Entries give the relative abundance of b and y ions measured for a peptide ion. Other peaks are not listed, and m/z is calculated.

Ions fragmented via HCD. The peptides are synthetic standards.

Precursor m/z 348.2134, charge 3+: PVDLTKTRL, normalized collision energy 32
<132.102, 0.03> = y1
<197.128, 0.18> = b2
<259.176, 0.04> = y4++
<288.203, 0.10> = y2
<309.700, 0.22> = y5++
<312.155, 1.00> = b3
<366.242, 0.16> = y6++
<389.251, 0.97> = y3
<423.756, 0.24> = y7++
<425.239, 0.08> = b4
<473.290, 0.09> = y8++
<517.346, 0.78> = y4
<618.393, 0.96> = y5
<731.477, 0.30> = y6
<846.504, 0.31> = y7

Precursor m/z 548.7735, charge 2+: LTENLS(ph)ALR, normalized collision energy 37
<175.119, 1.00> = y1
<215.139, 0.69> = b2
<288.203, 0.36> = y2
<320.165, 0.03> = y5++
<344.182, 0.02> = b3
<359.240, 0.54> = y3
<458.225, 0.06> = b4
<526.238, 0.28> = y4
<571.309, 0.03> = b5
<753.365, 0.22> = y6
<882.408, 0.09> = y7
<983.456, 0.14> = y8

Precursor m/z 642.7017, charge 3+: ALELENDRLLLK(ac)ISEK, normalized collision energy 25
<185.128, 0.20> = b2
<314.171, 0.08> = b3
<476.271, 0.01> = y4
<571.369, 0.01> = y9++
<628.882, 0.03> = y10++
<646.377, 0.03> = y5
<685.904, 0.09> = y11++
<750.425, 0.25> = y12++
<759.461, 0.04> = y6
<806.967, 0.47> = y13++
<871.488, 1.00> = y14++
<928.030, 0.03> = y15++
<1054.553, 0.01> = b9

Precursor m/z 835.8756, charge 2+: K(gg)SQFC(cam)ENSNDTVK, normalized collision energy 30
<147.113, 0.29> = y1
<246.181, 0.24> = y2
<330.177, 0.36> = b2
<347.229, 0.22> = y3
<458.236, 0.43> = b3
<462.256, 0.19> = y4
<605.304, 0.30> = b4
<777.374, 0.42> = y7
<894.377, 0.17> = b6
<906.416, 0.39> = y8
<1066.447, 0.99> = y9
<1213.515, 1.00> = y10
<1324.522, 0.37> = b10
<1341.574, 0.60> = y11
<1428.606, 0.63> = y12

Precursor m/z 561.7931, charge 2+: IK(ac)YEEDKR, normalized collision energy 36
<175.119, 0.23> = y1
<284.197, 0.28> = b2
<303.214, 0.70> = y2
<418.241, 0.06> = y3
<420.198, 0.02> = y6++
<447.260, 0.03> = b3
<505.251, 0.20> = y7++
<547.283, 0.12> = y4
<676.326, 0.28> = y5
<839.389, 1.00> = y6
<1009.495, 0.24> = y7

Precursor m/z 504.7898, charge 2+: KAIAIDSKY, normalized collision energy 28
<182.081, 0.53> = y1
<200.139, 0.23> = b2
<310.176, 0.21> = y2
<313.223, 0.35> = b3
<384.261, 0.28> = b4
<397.208, 0.81> = y3
<414.253, 0.14> = b8++
<497.345, 0.51> = b5
<512.235, 0.35> = y4
<612.372, 1.00> = b6
<625.319, 0.30> = y5
<696.356, 0.63> = y6
<699.404, 0.53> = b7
<809.440, 0.74> = y7
<827.499, 0.30> = b8
<880.477, 0.79> = y8

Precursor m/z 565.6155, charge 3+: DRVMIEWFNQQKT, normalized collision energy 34
<120.066, 0.26> = y1
<248.160, 0.26> = y2
<272.135, 0.08> = b2
<309.664, 0.01> = y5++
<371.204, 0.14> = b3
<372.689, 0.01> = b6++
<376.219, 0.09> = y3
<383.198, 0.04> = y6++
<465.729, 0.04> = b7++
<476.238, 0.03> = y7++
<502.244, 0.65> = b4
<504.278, 0.07> = y4
<539.263, 0.01> = b8++
<615.328, 0.54> = b5
<618.321, 0.35> = y5
<660.314, 0.03> = b10++
<744.371, 1.00> = b6
<765.389, 0.22> = y6
<930.450, 0.27> = b7
<951.468, 0.09> = y7
<1077.519, 0.04> = b8
<1080.511, 0.01> = y8

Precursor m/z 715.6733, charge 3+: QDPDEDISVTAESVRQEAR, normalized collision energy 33
<175.119, 0.08> = y1
<244.093, 0.14> = b2
<246.156, 0.19> = y2
<423.233, 0.06> = y7++
<523.273, 0.02> = y9++
<573.797, 0.11> = y10++
<623.331, 0.11> = y11++
<666.847, 0.49> = y12++
<723.389, 0.39> = y13++
<780.902, 0.35> = y14++
<845.424, 0.43> = y15++
<902.937, 0.28> = y16++
<951.464, 1.00> = y17++

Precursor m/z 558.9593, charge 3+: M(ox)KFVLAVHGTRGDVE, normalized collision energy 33
<148.060, 0.34> = y1
<212.107, 0.01> = b3++
<276.138, 0.16> = b2
<318.183, 0.02> = b5++
<403.236, 0.02> = b7++
<423.206, 0.12> = b3
<435.707, 1.00> = y8++
<471.765, 0.08> = b8++
<485.241, 0.13> = y9++
<500.276, 0.02> = b9++
<520.760, 0.14> = y10++
<522.274, 0.08> = b4
<575.278, 0.02> = y5
<577.302, 0.45> = y11++
<626.836, 0.38> = y12++
<635.359, 0.07> = b5
<676.326, 0.12> = y6
<700.370, 0.73> = y13++
<706.396, 0.23> = b6
<714.874, 0.07> = b13++
<733.348, 0.95> = y7
<764.409, 0.13> = b14++
<805.464, 0.19> = b7
<870.406, 0.70> = y8
<969.475, 0.16> = y9
<1040.512, 0.12> = y10
<1153.596, 0.09> = y11
<1252.664, 0.03> = y12

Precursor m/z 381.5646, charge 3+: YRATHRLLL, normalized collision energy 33
<132.102, 0.14> = y1
<245.186, 0.02> = y2
<315.161, 0.04> = b5++
<320.172, 0.08> = b2
<326.219, 0.03> = y5++
<391.209, 0.04> = b3
<393.212, 1.00> = b6++
<449.754, 0.21> = b7++
<490.312, 0.02> = y8++
<506.296, 0.07> = b8++
<514.371, 0.12> = y4
<629.315, 0.06> = b5
<651.430, 0.06> = y5

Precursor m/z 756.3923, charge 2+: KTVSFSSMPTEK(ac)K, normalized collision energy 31
<147.113, 0.09> = y1
<317.218, 0.51> = y2
<446.261, 0.08> = y3
<563.319, 0.08> = b5
<644.361, 1.00> = y5
<775.402, 0.10> = y6
<862.434, 0.21> = y7
<868.423, 0.19> = b8
<949.466, 0.40> = y8
<1096.534, 0.21> = y9
<1183.566, 0.60> = y10
<1195.566, 0.09> = b11
<1282.635, 0.44> = y11
<1383.682, 0.29> = y12

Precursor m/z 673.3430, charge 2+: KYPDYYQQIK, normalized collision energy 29
<147.113, 0.06> = y1
<260.197, 0.03> = y2
<292.166, 0.19> = b2
<388.255, 0.04> = y3
<479.719, 0.01> = b7++
<504.245, 0.02> = b4
<516.314, 0.04> = y4
<527.764, 0.36> = y8++
<609.295, 0.13> = y9++
<679.377, 0.06> = y5
<842.441, 0.14> = y6
<957.468, 0.10> = y7
<958.430, 0.04> = b7
<1054.520, 1.00> = y8
<1086.489, 0.03> = b8
<1199.573, 0.02> = b9
<1217.584, 0.12> = y9

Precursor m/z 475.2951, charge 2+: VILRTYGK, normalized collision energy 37
<147.113, 0.13> = y1
<204.134, 0.14> = y2
<213.160, 0.14> = b2
<367.198, 0.05> = y3
<369.219, 0.03> = y6++
<425.761, 0.14> = y7++
<468.245, 0.07> = y4
<482.345, 0.07> = b4
<583.393, 0.05> = b5
<624.346, 0.13> = y5
<737.430, 1.00> = y6
<746.456, 0.05> = b6
<803.477, 0.09> = b7
<850.515, 0.51> = y7

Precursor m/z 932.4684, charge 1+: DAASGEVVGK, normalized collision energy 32
<187.071, 0.11> = b2
<204.134, 0.24> = y2
<258.108, 0.20> = b3
<303.203, 0.59> = y3
<345.140, 0.27> = b4
<402.162, 0.09> = b5
<402.271, 0.37> = y4
<531.205, 1.00> = b6
<588.335, 0.14> = y6
<630.273, 0.71> = b7
<675.367, 0.21> = y7
<729.341, 0.16> = b8
<746.404, 0.14> = y8
<786.363, 0.07> = b9
<817.441, 0.07> = y9